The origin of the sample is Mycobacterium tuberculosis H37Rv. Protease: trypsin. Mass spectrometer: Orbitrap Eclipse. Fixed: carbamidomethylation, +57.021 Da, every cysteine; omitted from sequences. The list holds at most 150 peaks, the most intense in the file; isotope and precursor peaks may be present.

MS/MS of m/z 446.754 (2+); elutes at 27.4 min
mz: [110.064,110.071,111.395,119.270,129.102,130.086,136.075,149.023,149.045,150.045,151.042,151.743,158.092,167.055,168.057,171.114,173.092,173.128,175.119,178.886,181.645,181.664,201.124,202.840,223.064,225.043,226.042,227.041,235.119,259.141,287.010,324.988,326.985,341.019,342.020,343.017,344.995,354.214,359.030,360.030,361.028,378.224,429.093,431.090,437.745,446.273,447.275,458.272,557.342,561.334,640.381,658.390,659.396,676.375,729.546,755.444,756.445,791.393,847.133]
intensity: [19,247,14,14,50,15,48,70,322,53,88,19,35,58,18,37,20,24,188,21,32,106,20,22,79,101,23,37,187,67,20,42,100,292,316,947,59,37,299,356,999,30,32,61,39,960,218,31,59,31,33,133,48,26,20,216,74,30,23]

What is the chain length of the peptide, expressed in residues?
Number of residues: 8.

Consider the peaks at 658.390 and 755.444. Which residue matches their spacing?
Delta = 97.054; match: proline (P) (residue mass 97.053).

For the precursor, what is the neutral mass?
First m/z − 1.00728, then × 2: 891.493 Da.

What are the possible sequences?
HPTVSPVR
Chance of being right: 99%

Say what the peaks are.
175.119 -> y_1, 458.272 -> y_4, 557.342 -> y_5, 658.390 -> y_6, 755.444 -> y_7, 378.224 -> y_7 2+, 235.119 -> b_2, 158.092 -> y_1-NH3, 354.214 -> y_3-NH3, 640.381 -> y_6-H2O, 437.745 -> prec-H2O 2+, 110.071 -> immonium H, 659.396 -> y_6 isotope, 756.445 -> y_7 isotope

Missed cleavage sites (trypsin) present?
None present.

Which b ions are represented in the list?
b2.

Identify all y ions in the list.
y1, y4, y5, y6 and y7.